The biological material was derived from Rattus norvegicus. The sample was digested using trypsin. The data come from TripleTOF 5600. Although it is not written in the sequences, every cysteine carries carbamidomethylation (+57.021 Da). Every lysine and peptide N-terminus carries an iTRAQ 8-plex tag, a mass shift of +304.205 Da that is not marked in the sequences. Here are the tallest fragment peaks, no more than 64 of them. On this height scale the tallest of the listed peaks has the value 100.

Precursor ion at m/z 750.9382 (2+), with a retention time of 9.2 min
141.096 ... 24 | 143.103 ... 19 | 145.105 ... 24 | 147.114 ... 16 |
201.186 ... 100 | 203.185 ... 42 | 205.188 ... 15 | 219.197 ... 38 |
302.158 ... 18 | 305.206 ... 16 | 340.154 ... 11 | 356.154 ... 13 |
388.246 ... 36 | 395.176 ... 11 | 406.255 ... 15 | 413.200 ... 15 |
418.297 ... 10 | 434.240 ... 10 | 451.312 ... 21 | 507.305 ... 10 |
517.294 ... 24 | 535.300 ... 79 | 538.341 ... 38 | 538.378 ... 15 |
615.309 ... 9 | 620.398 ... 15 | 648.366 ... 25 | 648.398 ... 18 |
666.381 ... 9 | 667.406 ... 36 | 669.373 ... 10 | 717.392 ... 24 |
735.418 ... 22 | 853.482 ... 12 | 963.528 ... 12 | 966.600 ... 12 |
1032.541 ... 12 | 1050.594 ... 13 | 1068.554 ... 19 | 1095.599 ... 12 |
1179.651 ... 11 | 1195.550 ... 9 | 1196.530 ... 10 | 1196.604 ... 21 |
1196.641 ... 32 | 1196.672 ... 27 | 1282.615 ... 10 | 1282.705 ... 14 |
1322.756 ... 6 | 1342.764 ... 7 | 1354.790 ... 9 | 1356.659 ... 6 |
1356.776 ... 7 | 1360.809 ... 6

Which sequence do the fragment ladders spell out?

Taking the precursor at m/z 750.9382 with its charge of 2+, we get a neutral mass of 1499.862 Da.

The y ions, taken from the C-terminus, build up from water plus a proton (19.018):
y1 451.312: +432.294 = K(+304.21)
y2 538.341: +87.029 = S
y 853.482: +315.141 = a gap, perhaps E + W
y 1095.599: +242.117 = a gap, perhaps E + L/I, or N + Q
Delta mass, final y ion to intact peptide (MH+): 405.27 = T with the terminal +304.21

b series (read from the N-terminus; start 1.007, a proton):
b1 406.255: +405.248 = T with the terminal +304.21
b2 535.300: +129.045 = E
b3 648.398: +113.098 = L/I
b4 735.418: +87.020 = S
b6 963.528: +228.110 = a gap, perhaps D + L/I, or E + V, or M + P
Final b -> MH+ less water: 519.33 = a gap, perhaps K(+304.21) + S

Reading, N- to C-terminus: TELS[228.110 Da]SK (unresolved stretches are given as masses). L = Leu or Ile.

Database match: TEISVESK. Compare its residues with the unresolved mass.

228.110: VE, 228.111 by calculation
The peptide's calculated mass is 1499.866 Da.

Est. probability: 99%
Fragment matches:
b2	535.30
y2	538.34
y3	667.41
b2-H2O	517.29
b4-H2O	717.39
b4	735.42
y1	451.31
b3	648.40
a3	620.40
b1	406.26
y7	1095.60
y5	853.48
b6	963.53
b7-H2O	1032.54
a2	507.31